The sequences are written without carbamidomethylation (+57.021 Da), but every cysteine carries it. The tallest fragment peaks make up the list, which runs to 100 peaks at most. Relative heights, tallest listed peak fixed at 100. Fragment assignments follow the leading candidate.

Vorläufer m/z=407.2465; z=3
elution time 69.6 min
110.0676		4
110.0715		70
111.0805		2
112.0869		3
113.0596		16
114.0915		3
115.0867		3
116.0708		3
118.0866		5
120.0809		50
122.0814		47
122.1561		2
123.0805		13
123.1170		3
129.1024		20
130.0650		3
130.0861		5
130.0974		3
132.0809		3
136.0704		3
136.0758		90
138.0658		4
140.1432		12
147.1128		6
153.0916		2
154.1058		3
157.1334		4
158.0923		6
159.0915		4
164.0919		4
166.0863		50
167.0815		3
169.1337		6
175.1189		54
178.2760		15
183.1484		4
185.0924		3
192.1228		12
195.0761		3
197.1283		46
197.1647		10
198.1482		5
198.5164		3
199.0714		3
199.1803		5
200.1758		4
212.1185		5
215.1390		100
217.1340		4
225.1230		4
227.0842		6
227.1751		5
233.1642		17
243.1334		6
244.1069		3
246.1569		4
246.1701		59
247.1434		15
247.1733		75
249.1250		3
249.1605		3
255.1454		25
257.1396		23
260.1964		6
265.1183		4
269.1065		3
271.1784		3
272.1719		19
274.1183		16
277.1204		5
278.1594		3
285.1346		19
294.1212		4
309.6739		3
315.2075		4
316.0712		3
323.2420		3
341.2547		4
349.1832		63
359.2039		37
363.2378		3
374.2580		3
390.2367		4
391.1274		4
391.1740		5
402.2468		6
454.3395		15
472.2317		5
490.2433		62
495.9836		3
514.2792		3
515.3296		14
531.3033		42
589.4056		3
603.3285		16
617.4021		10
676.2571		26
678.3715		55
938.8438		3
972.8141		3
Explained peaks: y1 175.1189 | y2 272.1719 | y3 359.2039 | y4 490.2433 | y5 603.3285 | b3 341.2547 | b4 454.3395 | b5 617.4021 | y1-NH3 158.0923 | y2-NH3 255.1454 | y4-H2O 472.2317 | b3-H2O 323.2420 | a2 200.1758 | a5 589.4056 | internal LLY 390.2367 | imm. R-NH3 112.0869 | imm. Y 136.0758
Best hit: KVLLYLMSPR, probability 99%
Chemical formula: C57H98N14O13S; Calculated monoisotopic mass: 1218.7159 Da; Precursor mass error: +1.5 ppm; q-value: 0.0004; Precursor neutral mass: 1218.718 Da; Residues the ladder does not order: K1-L3

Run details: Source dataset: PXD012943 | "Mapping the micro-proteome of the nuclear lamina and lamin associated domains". Origin (species): Mus musculus. The proteins had been digested by trypsin. Acquisition: HCD on LTQ Orbitrap.